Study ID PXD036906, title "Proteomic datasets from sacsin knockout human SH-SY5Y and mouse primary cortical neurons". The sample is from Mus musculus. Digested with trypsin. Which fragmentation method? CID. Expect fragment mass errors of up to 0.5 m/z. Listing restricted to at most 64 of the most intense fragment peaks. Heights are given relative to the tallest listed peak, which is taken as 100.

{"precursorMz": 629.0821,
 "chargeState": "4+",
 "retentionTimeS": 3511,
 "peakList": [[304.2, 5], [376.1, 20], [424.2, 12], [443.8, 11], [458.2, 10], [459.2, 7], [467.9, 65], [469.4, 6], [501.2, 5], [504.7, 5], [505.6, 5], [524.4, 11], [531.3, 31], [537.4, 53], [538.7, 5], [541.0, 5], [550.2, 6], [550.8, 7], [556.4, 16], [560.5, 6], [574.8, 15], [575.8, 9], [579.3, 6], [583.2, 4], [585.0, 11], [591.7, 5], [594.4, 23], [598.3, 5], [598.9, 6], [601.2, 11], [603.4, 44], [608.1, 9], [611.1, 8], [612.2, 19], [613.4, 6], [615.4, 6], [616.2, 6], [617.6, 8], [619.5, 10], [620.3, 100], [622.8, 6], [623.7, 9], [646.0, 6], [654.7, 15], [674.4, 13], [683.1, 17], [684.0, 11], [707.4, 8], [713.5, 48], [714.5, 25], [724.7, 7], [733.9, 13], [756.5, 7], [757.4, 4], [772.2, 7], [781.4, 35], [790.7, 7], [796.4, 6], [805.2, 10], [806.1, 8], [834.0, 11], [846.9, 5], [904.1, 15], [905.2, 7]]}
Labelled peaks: 376.1 -> y1 +K[TMT6plex] | 467.9 -> y4^2+ +SNK[TMT6plex] | 524.4 -> y5^2+ +I | 603.4 -> y7^2+ +GT | 537.4 -> y10^3+ +PFC[Carbamidomethyl] | 556.4 -> y11^3+ +G | 623.7 -> y13^3+ +NS | 531.3 -> b2 +[TMT6plex]-DW | 654.7 -> b9^2+ | 733.9 -> b11^2+ +GT | 781.4 -> b12-18^2+ | 424.2 -> y3^2+ or b5^2+ | 574.8 -> b8^2+ or y6^2+ | 674.4 -> b10-18^2+ or y8-18^2+ | 683.1 -> b10^2+ or y8^2+ | 834.0 -> b13^2+ or y11^2+
Hits:
#1 [TMT6plex]-DWDNSGPFC[Carbamidomethyl]GTISNK[TMT6plex]K[TMT6plex] - 99%
Modified residues: a TMT 6/10/11-plex tag on the N-terminus, carbamidomethylation on C9, a TMT 6/10/11-plex tag on K15 and a TMT 6/10/11-plex tag on K16 | Intensity explained: 42% | Backbone bonds with an ion: 8 of 15 | Protein: Protein PALS2 (Pals2, Q9JLB0) | Neutral mass: 2512.299 Da | Stretches of unproven order: D1-W2, N4-S5, P7-C9, G10-T11, S13-K15